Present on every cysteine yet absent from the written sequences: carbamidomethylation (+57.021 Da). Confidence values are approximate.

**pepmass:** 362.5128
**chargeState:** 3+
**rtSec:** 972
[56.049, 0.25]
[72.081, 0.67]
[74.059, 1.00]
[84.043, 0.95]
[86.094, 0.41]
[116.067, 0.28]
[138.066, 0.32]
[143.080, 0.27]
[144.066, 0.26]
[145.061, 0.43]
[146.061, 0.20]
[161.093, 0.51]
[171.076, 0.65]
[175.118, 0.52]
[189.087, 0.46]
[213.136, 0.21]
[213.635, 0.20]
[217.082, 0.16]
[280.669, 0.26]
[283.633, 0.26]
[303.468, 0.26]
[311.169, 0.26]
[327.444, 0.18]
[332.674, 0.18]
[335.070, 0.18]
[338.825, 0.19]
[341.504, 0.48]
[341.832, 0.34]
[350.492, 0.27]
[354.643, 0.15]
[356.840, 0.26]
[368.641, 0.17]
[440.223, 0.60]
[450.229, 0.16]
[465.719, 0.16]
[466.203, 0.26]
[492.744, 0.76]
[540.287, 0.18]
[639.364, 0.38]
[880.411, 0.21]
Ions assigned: 72.081: imm V, 74.059: a1, 84.043: imm E-H2O, 86.094: imm L/I, 161.093: a2, 171.076: b2-H2O, 175.118: y1, 189.087: b2, 213.136: y3(2+), 217.082: internal SE, 356.840: precursor-NH3(3+), 440.223: y7-H2O(2+), 492.744: y8(2+), 540.287: y4, 639.364: y5, 880.411: y7-NH3
Plausible peptides:
1. TSEEVDHIR [99%]
Modifications: none | Formula: C44H72N14O18 | Calculated monoisotopic mass: 1084.5149 Da | Matched intensity: 57% | Bonds covered: 6 of 8 | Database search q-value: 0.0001 | Organism: Haloferax mediterranei | Neutral mass: 1084.517 Da

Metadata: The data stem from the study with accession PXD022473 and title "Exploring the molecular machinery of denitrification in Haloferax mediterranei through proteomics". Taxon: Haloferax mediterranei ATCC 33500. Recorded for this sample: strain: R-4 (ATCC 33500); material: membrane fraction (detergent micelles); genotype: wild type; treatment: anaerobic with 50 mM nitrate (denitrifying); time: 6 days anaerobic incubation; medium: 20% salt water with 0.5% yeast extract; extract: Triton X-100 solubilised membrane proteins; method: reversed-phase peptide LC, positive ESI QTOF, Auto MS/MS. Proteins were digested with trypsin. The fragments were produced by CID.